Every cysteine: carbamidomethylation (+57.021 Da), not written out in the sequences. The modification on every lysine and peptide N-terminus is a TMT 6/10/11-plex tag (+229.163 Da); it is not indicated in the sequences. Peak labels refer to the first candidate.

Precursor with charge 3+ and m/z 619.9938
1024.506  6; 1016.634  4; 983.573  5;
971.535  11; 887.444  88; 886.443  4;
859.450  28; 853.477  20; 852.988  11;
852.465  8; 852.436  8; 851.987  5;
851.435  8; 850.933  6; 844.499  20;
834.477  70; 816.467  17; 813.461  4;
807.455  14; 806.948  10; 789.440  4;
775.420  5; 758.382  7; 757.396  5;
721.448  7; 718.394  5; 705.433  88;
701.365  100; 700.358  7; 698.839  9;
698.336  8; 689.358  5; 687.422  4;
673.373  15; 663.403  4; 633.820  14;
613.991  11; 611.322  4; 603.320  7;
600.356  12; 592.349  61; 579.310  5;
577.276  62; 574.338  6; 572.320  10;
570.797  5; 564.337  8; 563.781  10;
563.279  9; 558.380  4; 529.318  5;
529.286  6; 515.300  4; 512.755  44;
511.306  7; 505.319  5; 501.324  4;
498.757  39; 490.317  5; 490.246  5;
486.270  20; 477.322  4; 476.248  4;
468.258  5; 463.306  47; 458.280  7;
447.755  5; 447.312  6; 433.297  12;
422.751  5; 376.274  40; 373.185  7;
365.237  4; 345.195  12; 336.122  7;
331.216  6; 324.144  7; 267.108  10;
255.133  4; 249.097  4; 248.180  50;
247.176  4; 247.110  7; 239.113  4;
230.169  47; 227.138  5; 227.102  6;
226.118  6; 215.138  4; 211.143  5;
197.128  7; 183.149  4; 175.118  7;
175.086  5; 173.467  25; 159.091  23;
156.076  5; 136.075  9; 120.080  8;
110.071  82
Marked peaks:
m/z 376.274: y1+
m/z 463.306: y2+
m/z 592.349: y3+
m/z 705.433: y4+
m/z 834.477: y5+
m/z 971.535: y6+
m/z 486.270: y6++
m/z 579.310: y7++
m/z 757.396: y11++
m/z 345.195: b1+
m/z 458.280: b2+
m/z 515.300: b3+
m/z 572.320: b4+
m/z 701.365: b5+
m/z 887.444: b6+
m/z 1024.506: b7+
m/z 512.755: b7++
m/z 577.276: b8++
m/z 633.820: b9++
m/z 698.336: b10++
m/z 574.338: y3-H2O+
m/z 687.422: y4-H2O+
m/z 816.467: y5-H2O+
m/z 570.797: y7-NH3++
m/z 673.373: a5+
m/z 859.450: a6+
m/z 613.991: prec-H2O+++
m/z 239.113: int(HE-CO)
m/z 249.097: int(HE-H2O)
m/z 267.108: int(HE)
m/z 324.144: int(WH)
m/z 110.071: Imm-H
m/z 159.091: Imm-W
m/z 230.169: intact tag
m/z 698.839: b10++ 13C
Candidate peptides: {"DIGGEWHELESK": 0.99}
Elemental formula: C77[13C]8H130N18[15N]2O26 | Matched intensity: 65% | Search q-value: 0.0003 | Residues the ladder does not order: none

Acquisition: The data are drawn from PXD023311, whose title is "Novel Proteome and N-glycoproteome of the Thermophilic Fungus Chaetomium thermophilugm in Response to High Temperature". The sample analysed here came from Thermochaetoides thermophila. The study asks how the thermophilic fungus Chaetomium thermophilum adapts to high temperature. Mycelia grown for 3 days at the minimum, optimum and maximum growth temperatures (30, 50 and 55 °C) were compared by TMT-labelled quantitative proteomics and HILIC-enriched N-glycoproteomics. Sample conditions: strain: CGMCC 3.17990; material: mycelium; medium: CCM medium; time: 3 days growth; temperature: 30, 50 and 55 °C mixed in one TMT set; fraction: 6. For digestion, trypsin was used. Instrument: Q Exactive Plus, HCD.